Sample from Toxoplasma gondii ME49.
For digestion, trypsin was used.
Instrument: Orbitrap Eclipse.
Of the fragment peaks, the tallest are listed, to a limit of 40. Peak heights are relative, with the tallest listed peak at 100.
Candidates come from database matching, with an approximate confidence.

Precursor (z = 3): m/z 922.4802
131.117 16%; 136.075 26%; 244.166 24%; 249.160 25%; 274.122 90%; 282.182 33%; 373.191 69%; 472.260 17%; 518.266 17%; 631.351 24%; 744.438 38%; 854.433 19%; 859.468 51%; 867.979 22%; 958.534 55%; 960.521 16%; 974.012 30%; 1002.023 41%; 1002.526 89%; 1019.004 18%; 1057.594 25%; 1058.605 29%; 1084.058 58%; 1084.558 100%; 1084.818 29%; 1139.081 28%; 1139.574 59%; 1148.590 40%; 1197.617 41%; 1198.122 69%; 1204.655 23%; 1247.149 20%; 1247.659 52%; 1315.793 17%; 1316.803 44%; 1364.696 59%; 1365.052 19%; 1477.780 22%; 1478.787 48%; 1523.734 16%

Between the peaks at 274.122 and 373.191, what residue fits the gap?
A gap of 99.069 fits valine (V), residue mass 99.068.

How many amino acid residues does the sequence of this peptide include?
24 residues in total.

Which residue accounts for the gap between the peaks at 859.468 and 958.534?
The difference is 99.066, which corresponds to valine (V), residue mass 99.068.

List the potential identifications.
LC[Carbamidomethyl]VVQYGPDAGKLC[Carbamidomethyl]FVVDIINQTR - 0.99

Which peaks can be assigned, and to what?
{"Imm-Y": 136.075, "b(2)+": 274.122, "b(3)+": 373.191, "b(4)+": 472.260, "y(4)+": 518.266, "y(5)+": 631.351, "y(6)+": 744.438, "y(7)+": 859.468, "y(8)+": 958.534, "y(18)++": 1002.023, "y(18)++ 13C": 1002.526, "y(9)+": 1057.594, "y(9)+ 13C": 1058.605, "y(20)-NH3++": 1139.081, "y(20)-NH3++ 13C": 1139.574, "y(10)+": 1204.655, "y(11)+": 1364.696, "y(12)+": 1477.780}

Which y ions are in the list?
y4, y5, y6, y7, y8, y9, y10, y11, y12 and y18.

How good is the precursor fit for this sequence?
Theoretical m/z 922.4753; mass error +5.3 ppm.